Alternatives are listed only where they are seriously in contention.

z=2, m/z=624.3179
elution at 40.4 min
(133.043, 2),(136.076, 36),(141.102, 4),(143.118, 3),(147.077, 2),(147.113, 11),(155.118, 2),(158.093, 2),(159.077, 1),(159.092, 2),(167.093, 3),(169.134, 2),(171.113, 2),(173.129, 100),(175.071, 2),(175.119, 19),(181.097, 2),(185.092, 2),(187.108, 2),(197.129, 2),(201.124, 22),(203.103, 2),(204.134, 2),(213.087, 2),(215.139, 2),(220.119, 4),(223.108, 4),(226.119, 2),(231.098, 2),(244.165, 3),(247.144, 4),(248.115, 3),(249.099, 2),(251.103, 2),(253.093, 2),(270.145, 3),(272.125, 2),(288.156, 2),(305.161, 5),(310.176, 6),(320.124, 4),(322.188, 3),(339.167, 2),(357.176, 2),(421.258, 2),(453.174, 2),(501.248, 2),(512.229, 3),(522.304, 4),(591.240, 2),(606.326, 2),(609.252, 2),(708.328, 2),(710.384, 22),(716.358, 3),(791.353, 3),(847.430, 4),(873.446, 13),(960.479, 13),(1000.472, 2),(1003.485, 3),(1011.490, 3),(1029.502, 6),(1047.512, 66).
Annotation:
immonium Y: 136.076
internal SS-CO: 147.077
y1-NH3+: 158.093
a2+: 173.129
internal SS: 175.071
y1+: 175.119
internal TT-H2O: 185.092
internal VS: 187.108
b2+: 201.124
internal TT: 203.103
internal SY-CO: 223.108
internal VF: 247.144
internal SY: 251.103
b3-H2O+: 270.145
b3+: 288.156
y2-NH3+: 305.161
y2+: 322.188
b4-H2O+: 357.176
y3+: 421.258
y4+: 522.304
y5-NH3+: 606.326
y6+: 710.384
y7+: 873.446
y8+: 960.479
y9-H2O+: 1029.502
y9+: 1047.512
Suggested sequence: TVSSYSTTVFR
Probability: 99%
Lower-ranked matches: none in contention
PTMs: none | Explained intensity: 77% | Backbone bonds with an ion: 8 of 10 | Protein match: Oxysterol-binding protein 1 (OSBP, P22059) | Precursor neutral mass: 1246.621 Da | Order not shown by the fragments: T1-V2, S6-T7

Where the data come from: Sample species: Homo sapiens. Conditions of this sample: clinical group: histologically normal; time: fetal; material: gut; extract: SDS-PAGE gel protein fractionation; method: gel fractionation, LTQ Orbitrap Velos; fraction: 08. Fragmentation mode: HCD.